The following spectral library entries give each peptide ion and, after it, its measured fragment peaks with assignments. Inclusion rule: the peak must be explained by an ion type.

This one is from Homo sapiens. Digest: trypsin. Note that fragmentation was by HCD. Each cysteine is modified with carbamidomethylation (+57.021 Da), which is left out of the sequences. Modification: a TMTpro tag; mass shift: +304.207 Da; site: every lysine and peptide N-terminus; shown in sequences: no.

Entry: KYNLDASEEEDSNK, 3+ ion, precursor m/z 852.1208
(305.214, 44%) <whole tag>
(369.263, 19%) <b1++>
(450.794, 10%) <b2++>
(451.320, 55%) <y1+>
(507.814, 47%) <b3++>
(564.357, 14%) <b4++>
(565.362, 32%) <y2+>
(621.869, 100%) <b5++>
(652.394, 84%) <y3+>
(657.388, 29%) <b6++>
(700.905, 27%) <b7++>
(737.516, 21%) <b1+>
(756.423, 7%) <b8-H2O++>
(765.425, 27%) <b8++>
(767.421, 41%) <y4+>
(829.946, 23%) <b9++>
(846.117, 8%) <p-H2O+++>
(846.444, 15%) <p-NH3+++>
(878.455, 8%) <y5-H2O+>
(894.466, 9%) <b10++>
(896.464, 30%) <y5+>
(900.581, 8%) <b2+>
(951.979, 23%) <b11++>
(1007.495, 6%) <y6-H2O+>
(1014.622, 15%) <b3+>
(1025.504, 21%) <y6+>
(1052.520, 7%) <b13++>
(1154.545, 12%) <y7+>
(1241.580, 18%) <y8+>
(1242.732, 21%) <b5+>
(1312.617, 30%) <y9+>
(1427.645, 13%) <y10+>
(1540.740, 6%) <y11+>
(1658.891, 6%) <b9+>
(1817.820, 8%) <y13+>
Certainty: 0.99

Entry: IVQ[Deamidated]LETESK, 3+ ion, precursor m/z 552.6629
(203.102, 11%) <internal ET-CO>
(213.087, 13%) <internal ET-H2O>
(215.139, 6%) <internal Q[Deamidated]L-CO>
(229.118, 3%) <internal VQ[Deamidated]>
(231.097, 9%) <internal ET>
(243.133, 7%) <internal Q[Deamidated]L>
(269.681, 3%) <y2++>
(305.215, 13%) <whole tag>
(390.304, 9%) <a1+>
(418.300, 36%) <b1+>
(451.321, 50%) <y1+>
(517.368, 35%) <b2+>
(520.344, 4%) <y2-H2O+>
(538.353, 62%) <y2+>
(618.418, 9%) <a3+>
(646.410, 100%) <b3+>
(649.390, 6%) <y3-H2O+>
(667.396, 14%) <y3+>
(731.501, 6%) <a4+>
(750.436, 5%) <y4-H2O+>
(759.496, 31%) <b4+>
(768.442, 15%) <y4+>
(860.537, 3%) <a5+>
(879.477, 4%) <y5-H2O+>
(888.536, 13%) <b5+>
(971.573, 4%) <b6-H2O+>
Certainty: 0.99

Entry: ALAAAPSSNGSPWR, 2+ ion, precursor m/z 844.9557
(112.087, 7%) <immonium R-NH3>
(158.092, 8%) <y1-NH3+>
(175.119, 44%) <y1+>
(256.144, 12%) <internal PW-CO>
(284.139, 18%) <internal PW>
(305.215, 31%) <whole tag>
(344.171, 13%) <y2-NH3+>
(348.258, 34%) <a1+>
(376.253, 100%) <b1+>
(441.223, 55%) <y3-NH3+>
(458.250, 26%) <y3+>
(461.341, 12%) <a2+>
(489.336, 66%) <b2+>
(530.217, 9%) <internal PSSNGS>
(545.280, 9%) <y4+>
(560.373, 64%) <b3+>
(602.304, 13%) <y5+>
(631.410, 70%) <b4+>
(648.333, 8%) <y13-H2O++>
(699.319, 11%) <y6-NH3+>
(702.447, 76%) <b5+>
(716.342, 8%) <y6+>
(803.376, 8%) <y7+>
(836.448, 8%) <p-NH3++>
(970.435, 22%) <y9-NH3+>
(987.461, 94%) <y9+>
(1041.475, 8%) <y10-NH3+>
(1058.499, 46%) <y10+>
(1129.535, 59%) <y11+>
(1200.570, 66%) <y12+>
(1313.655, 58%) <y13+>
Certainty: 0.99